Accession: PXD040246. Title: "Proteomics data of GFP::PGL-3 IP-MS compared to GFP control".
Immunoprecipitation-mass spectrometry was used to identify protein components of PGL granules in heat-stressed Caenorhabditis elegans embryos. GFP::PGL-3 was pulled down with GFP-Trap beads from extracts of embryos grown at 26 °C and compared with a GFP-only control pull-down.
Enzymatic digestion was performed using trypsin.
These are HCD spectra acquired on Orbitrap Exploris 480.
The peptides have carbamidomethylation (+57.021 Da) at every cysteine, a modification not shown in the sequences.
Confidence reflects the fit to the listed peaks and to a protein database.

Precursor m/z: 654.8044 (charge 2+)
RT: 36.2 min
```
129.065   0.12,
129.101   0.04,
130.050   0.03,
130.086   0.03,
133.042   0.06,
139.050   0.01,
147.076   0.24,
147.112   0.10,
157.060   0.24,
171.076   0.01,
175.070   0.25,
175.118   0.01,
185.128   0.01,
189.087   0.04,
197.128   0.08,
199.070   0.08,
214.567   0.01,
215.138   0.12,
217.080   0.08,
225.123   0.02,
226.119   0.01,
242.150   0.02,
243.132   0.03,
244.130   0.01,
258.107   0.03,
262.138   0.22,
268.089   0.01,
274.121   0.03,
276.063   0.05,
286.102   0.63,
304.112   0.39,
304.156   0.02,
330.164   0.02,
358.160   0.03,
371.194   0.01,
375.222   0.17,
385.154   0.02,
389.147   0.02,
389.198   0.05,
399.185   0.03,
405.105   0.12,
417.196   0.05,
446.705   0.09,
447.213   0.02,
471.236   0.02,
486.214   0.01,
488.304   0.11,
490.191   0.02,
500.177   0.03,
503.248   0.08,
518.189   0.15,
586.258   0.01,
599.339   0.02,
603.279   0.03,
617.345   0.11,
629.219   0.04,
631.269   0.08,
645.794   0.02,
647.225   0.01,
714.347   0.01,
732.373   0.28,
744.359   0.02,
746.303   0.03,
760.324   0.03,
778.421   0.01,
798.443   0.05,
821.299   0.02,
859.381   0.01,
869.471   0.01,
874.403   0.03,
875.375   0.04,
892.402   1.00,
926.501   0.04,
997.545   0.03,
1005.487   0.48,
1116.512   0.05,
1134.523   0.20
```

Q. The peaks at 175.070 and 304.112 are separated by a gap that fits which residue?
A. Difference 129.042, in line with glutamate (E) (residue mass 129.043).

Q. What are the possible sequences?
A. SSEICDELLDK
Match probability: 99%

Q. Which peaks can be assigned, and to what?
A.
* 129.101 = y1-H2O
* 130.086 = y1-NH3
* 133.042 = C(cam) immonium
* 147.076 = a2
* 147.112 = y1
* 157.060 = b2-H2O
* 175.070 = b2
* 189.087 = SE-CO internal
* 199.070 = SE-H2O internal
* 215.138 = EI-CO internal
* 217.080 = SE internal
* 225.123 = EI-H2O internal
* 243.132 = EI internal
* 244.130 = y2-H2O
* 262.138 = y2
* 274.121 = IC internal
* 276.063 = CD internal
* 286.102 = b3-H2O
* 304.112 = b3
* 330.164 = SEI internal
* 358.160 = DEL internal
* 375.222 = y3
* 389.147 = ICD internal
* 389.198 = a4
* 399.185 = b4-H2O
* 405.105 = CDE internal
* 417.196 = b4
* 446.705 = y7++
* 488.304 = y4
* 490.191 = SEIC internal
* 503.248 = y8++
* 518.189 = EICD internal
* 599.339 = y5-H2O
* 617.345 = y5
* 645.794 = parent-H2O++
* 732.373 = y6
* 821.299 = b7
* 875.375 = y7-NH3
* 892.402 = y7
* 1005.487 = y8
* 1116.512 = y9-H2O
* 1134.523 = y9

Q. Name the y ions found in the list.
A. y1, y2, y3, y4, y5, y6, y7, y8 and y9.

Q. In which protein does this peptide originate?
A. DnaJ homolog subfamily C member 10 (dnj-27, Q9XWE1), residues 390 to 400.

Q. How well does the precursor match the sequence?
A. Taking 654.8030 as the calculated m/z, the error equals +2.1 ppm.

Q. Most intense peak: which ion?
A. The peak at m/z 892.402 is the ion y7, which here means the last 7 residues (CDELLDK), charge 1+.